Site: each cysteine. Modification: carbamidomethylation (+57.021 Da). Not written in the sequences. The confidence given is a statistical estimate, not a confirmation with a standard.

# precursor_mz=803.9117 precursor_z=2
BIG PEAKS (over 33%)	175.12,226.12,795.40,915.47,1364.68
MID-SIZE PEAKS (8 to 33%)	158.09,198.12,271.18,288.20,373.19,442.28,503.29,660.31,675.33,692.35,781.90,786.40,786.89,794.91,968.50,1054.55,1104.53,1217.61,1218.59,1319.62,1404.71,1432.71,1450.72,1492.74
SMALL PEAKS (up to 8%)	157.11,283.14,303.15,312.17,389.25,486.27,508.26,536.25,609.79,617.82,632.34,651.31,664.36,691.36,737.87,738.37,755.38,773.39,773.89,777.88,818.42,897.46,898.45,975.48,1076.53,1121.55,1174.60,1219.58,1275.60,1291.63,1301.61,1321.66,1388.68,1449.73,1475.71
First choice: PQFYRPWENTLR - 0.99
Mods: none; Calculated monoisotopic mass: 1605.8052 Da; Error: +2.3 ppm; Bond coverage: 11 of 11; From protein: SHSP domain-containing protein (101736652, A0A8R1WFA8); Measured neutral mass: 1605.809 Da; Termini: one end was not made by the enzyme; Residues whose order the peaks leave open: none
Interpreted peaks:
ion	m/z
y1-H2O+	157.11
y1-NH3+	158.09
y1+	175.12
a2+	198.12
b2+	226.12
y2-NH3+	271.18
y2+	288.20
b3+	373.19
y3+	389.25
y4-NH3+	486.27
y4+	503.29
a4+	508.26
b4+	536.25
b9++	609.79
y9++	617.82
y5+	632.34
b10-H2O++	651.31
b10++	660.31
a5+	664.36
b5-NH3+	675.33
y10++	691.36
b5+	692.35
y11++	755.38
precursor-H2O++	794.91
precursor-NH3++	795.40
y6+	818.42
y7-H2O+	897.46
y7-NH3+	898.45
y7+	915.47
b7+	975.48
y8-NH3+	1054.55
a8+	1076.53
b8+	1104.53
y9-NH3+	1217.61
a10+	1291.63
b10-H2O+	1301.61
b10+	1319.62
y10-NH3+	1364.68
a11+	1404.71
b11+	1432.71
y11-NH3+	1492.74

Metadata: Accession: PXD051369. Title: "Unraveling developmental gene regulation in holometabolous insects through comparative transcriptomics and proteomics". The sample was prepared from Bombyx mori. Sample conditions: material: whole animal; time: egg, freshly laid (white); stage: egg. Proteolysis: trypsin. Recorded with HCD fragmentation (instrument: Orbitrap Exploris 480).